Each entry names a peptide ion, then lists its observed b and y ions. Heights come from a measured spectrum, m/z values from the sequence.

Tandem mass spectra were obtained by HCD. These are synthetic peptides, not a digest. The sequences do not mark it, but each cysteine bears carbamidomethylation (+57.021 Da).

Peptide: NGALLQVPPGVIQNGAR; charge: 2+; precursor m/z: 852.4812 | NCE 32
1008.559|100.0(y10)  243.109|18.0(b3)  1107.627|14.0(y11)  356.193|12.0(b4)  1235.686|10.0(y12)  504.783|8.0(y10 2+)
696.404|7.0(b7)  1348.770|6.0(y13)  469.277|5.0(b5)  597.336|5.0(b6)  911.506|5.0(y9)  172.072|1.0(b2)
658.363|1.0(y6)

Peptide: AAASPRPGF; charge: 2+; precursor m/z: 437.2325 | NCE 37
573.314|100.0(y5)  731.383|96.0(y7)  143.081|82.0(b2)  660.346|59.0(y6)  320.160|41.0(y3)  214.119|16.0(b3)
287.161|13.0(y5 2+)  802.421|13.0(y8)  476.262|9.0(y4)  166.086|4.0(y1)  223.108|2.0(y2)  301.151|2.0(b4)
330.677|2.0(y6 2+)  554.305|1.0(b6)

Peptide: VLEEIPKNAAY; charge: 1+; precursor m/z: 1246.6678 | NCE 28
663.346|100.0(y6)  471.245|19.0(b4)  994.557|13.0(b9)  1065.594|9.0(b10)  584.329|8.0(b5)  923.520|8.0(b8)
776.430|7.0(y7)  905.473|5.0(y8)  213.160|3.0(b2)  342.202|2.0(b3)  566.293|2.0(y5)  681.382|2.0(b6)
1034.515|2.0(y9)  438.198|1.0(y4)

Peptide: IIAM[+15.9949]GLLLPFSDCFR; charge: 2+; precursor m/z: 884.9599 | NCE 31
928.398|100.0(y7)  1041.482|33.0(y8)  1154.566|30.0(y9)  615.353|22.0(b6)  502.269|18.0(b5)  728.438|14.0(b7)
1324.672|14.0(y11)  227.175|8.0(b2)  298.213|8.0(b3)  482.218|7.0(y3)  445.248|4.0(b4)  1267.650|4.0(y10)
684.277|3.0(y5)  841.522|3.0(b8)  1542.744|3.0(y13)  175.119|2.0(y1)  597.245|2.0(y4)  831.345|2.0(y6)
1471.707|2.0(y12)

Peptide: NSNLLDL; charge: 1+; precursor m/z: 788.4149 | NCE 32
202.082|100.0(b2)  429.209|78.0(b4)  316.125|70.0(b3)  542.293|8.0(b5)  657.320|5.0(b6)  247.129|4.0(y2)
360.213|3.0(y3)  132.102|2.0(y1)

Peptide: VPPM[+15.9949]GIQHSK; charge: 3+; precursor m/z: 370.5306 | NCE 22
457.232|100.0(y8 2+)  505.758|72.0(y9 2+)  197.128|14.0(b2)  371.204|6.0(y3)  669.368|5.0(y6)  499.262|4.0(y4)
234.145|3.0(y2)  408.705|2.0(y7 2+)  482.239|2.0(b9 2+)  498.238|2.0(b5)  147.113|1.0(y1)

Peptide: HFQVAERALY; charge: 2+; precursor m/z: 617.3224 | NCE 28
949.510|100.0(y8)  285.135|80.0(b2)  1096.579|62.0(y9)  526.785|47.0(b9 2+)  821.452|38.0(y7)  722.383|27.0(y6)
470.243|15.0(b8 2+)  413.193|10.0(b3)  182.081|9.0(y1)  512.262|9.0(b4)  651.346|7.0(y5)  522.303|6.0(y4)
434.725|5.0(b7 2+)  548.793|4.0(y9 2+)  295.165|3.0(y2)  583.299|3.0(b5)  712.341|2.0(b6)  939.480|2.0(b8)

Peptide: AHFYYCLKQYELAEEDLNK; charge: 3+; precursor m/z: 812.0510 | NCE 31
209.103|100.0(b2)  356.172|50.0(b3)  818.389|23.0(y7)  147.113|22.0(y1)  261.156|21.0(y2)  931.473|19.0(y8)
1223.579|15.0(y10)  374.240|14.0(y3)  682.298|14.0(b5)  955.413|12.0(b7)  1060.516|12.0(y9)  489.267|11.0(y4)
747.352|11.0(y6)  842.329|11.0(b6)  519.235|10.0(b4)  1113.525|10.0(y17 2+)  1039.991|8.0(y16 2+)  618.309|7.0(y5)
1351.638|6.0(y11)  808.882|5.0(b12 2+)  958.459|5.0(y15 2+)  1479.733|5.0(y12)  676.322|4.0(y11 2+)  740.370|4.0(y12 2+)
752.340|4.0(b11 2+)

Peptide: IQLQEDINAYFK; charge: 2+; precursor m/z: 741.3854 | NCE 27
242.150|100.0(b2)  1240.621|73.0(y10)  999.478|34.0(y8)  1127.537|34.0(y9)  355.234|17.0(b3)  870.436|17.0(y7)
642.325|12.0(y5)  294.181|9.0(y2)  457.245|8.0(y3)  755.409|8.0(y6)  620.814|6.0(y10 2+)  528.282|5.0(y4)
684.843|5.0(y11 2+)  147.113|4.0(y1)  483.293|4.0(b4)  564.272|3.0(y9 2+)  727.362|2.0(b6)  1025.526|2.0(b9)
612.335|1.0(b5)  1368.679|1.0(y11)

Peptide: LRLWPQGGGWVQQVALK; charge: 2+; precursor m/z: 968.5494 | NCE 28
569.356|100.0(b4)  753.902|100.0(b13 2+)  1151.611|100.0(b10)  147.113|75.0(y1)  260.197|75.0(y2)  803.436|75.0(b14 2+)
1250.679|75.0(b11)  1378.738|75.0(b12)  1605.865|75.0(b14)  331.234|50.0(y3)  689.873|50.0(b12 2+)  838.955|50.0(b15 2+)
1367.743|50.0(y13)  1676.902|50.0(b15)  430.302|25.0(y4)  625.843|25.0(b11 2+)

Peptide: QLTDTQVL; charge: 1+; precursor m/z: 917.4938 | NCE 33
343.198|100.0(b3)  458.225|89.6(b4)  687.331|48.3(b6)  559.272|44.8(b5)  786.399|31.0(b7)  132.102|17.2(y1)
242.150|10.3(b2)  359.229|10.3(y3)  231.170|6.9(y2)  575.304|6.9(y5)

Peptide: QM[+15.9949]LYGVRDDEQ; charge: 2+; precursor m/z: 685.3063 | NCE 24
818.364|100.0(y7)  981.427|54.0(y8)  662.274|53.0(y5)  147.076|49.0(y1)  1094.494|47.0(b9)  276.101|36.0(b2)
389.185|16.0(b3)  547.759|13.0(y9 2+)  612.272|13.0(b10 2+)  761.342|13.0(y6)  491.217|9.0(y8 2+)  552.249|8.0(b4)
1223.536|7.0(b10)  708.339|5.0(b6)  621.277|4.0(y10 2+)  506.173|3.0(y4)  391.146|2.0(y3)  609.270|2.0(b5)
864.440|2.0(b7)  1241.547|2.0(y10)  979.467|1.0(b8)